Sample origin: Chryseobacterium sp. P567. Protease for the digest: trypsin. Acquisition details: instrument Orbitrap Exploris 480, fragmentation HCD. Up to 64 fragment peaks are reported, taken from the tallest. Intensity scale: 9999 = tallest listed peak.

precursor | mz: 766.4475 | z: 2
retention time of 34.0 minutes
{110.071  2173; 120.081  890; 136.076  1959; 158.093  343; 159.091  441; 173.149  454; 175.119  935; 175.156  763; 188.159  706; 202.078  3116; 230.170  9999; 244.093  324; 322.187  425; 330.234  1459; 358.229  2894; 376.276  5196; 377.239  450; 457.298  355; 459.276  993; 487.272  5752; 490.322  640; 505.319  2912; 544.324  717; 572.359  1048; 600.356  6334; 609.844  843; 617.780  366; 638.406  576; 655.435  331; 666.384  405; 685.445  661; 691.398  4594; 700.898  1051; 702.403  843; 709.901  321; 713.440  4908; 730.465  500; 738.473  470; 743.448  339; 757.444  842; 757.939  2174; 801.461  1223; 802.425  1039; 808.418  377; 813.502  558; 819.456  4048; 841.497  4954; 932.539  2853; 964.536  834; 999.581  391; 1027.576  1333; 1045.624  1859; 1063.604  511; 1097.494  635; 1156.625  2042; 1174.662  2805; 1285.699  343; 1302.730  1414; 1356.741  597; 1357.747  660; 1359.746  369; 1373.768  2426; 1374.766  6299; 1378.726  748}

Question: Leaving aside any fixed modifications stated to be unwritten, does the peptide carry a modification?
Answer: Modified: yes (a TMT 6/10/11-plex tag on the N-terminus and a TMT 6/10/11-plex tag on K8).

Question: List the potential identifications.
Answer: (tmt)-QELIQWEK(tmt) - 99%

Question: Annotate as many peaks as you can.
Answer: 159.091 [Imm-W] | 230.170 [whole tag] | 330.234 [a1] | 358.229 [b1] | 376.276 [y1] | 459.276 [a2] | 487.272 [b2] | 505.319 [y2] | 572.359 [a3] | 600.356 [b3] | 685.445 [a4] | 691.398 [y3] | 713.440 [b4] | 757.444 [precursor-H2O^2] | 757.939 [precursor-NH3^2] | 802.425 [y4-NH3] | 813.502 [a5] | 819.456 [y4] | 841.497 [b5] | 932.539 [y5] | 999.581 [a6] | 1027.576 [b6] | 1045.624 [y6] | 1156.625 [b7] | 1174.662 [y7]

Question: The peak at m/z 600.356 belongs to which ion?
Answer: m/z 600.356 = b3; the first 3 residues (QEL), charge 1+.

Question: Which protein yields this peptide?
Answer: MarR family transcriptional regulator (EU348_22170, A0A411DTU2, Chryseobacterium indologenes), residues 81 to 88.

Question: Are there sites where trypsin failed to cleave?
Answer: Zero.